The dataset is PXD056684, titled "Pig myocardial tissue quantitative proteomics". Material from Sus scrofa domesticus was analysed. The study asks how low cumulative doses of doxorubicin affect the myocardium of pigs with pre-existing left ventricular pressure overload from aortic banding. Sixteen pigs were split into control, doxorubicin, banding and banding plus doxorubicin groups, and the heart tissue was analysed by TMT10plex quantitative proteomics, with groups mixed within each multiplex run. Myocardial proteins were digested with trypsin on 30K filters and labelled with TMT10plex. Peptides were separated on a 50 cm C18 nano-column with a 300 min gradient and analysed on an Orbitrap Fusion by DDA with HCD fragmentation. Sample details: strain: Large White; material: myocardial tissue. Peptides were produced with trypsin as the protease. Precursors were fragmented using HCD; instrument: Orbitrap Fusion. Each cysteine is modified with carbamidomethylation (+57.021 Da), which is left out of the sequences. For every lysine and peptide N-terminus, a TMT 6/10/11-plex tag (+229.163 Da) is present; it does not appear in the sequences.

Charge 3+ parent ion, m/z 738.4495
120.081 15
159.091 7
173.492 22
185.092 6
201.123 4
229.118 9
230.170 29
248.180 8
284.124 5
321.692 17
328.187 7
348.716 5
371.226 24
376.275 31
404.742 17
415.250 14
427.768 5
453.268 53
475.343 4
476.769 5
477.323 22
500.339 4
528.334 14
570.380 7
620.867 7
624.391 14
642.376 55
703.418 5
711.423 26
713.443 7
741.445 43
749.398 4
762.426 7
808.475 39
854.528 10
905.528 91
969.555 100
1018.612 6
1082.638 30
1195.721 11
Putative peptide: ANINVLDLIIPPSFTK
Match confidence: very strong
PTMs: only the fixed ones; Chemical formula: C98[13C]8H175N21[15N]2O27; Calculated mass: 2212.3237 Da; Error: +1.3 ppm; Explained intensity: 82%; Backbone bonds with an ion: 14 of 15; From protein: Titin (A0A480SN35); Observed mass: 2212.327 Da
What each peak is: 376.275 = y1, 477.323 = y2, 624.391 = y3, 711.423 = y4, 808.475 = y5, 404.742 = y5++, 905.528 = y6, 453.268 = y6++, 1018.612 = y7, 415.250 = b2, 528.334 = b3, 642.376 = b4, 741.445 = b5, 854.528 = b6, 969.555 = b7, 1082.638 = b8, 1195.721 = b9, 500.339 = a3, 185.092 = internal PS, 201.123 = internal LD-CO, 229.118 = internal LD, 328.187 = internal VLD, 120.081 = imm. F, 230.170 = whole tag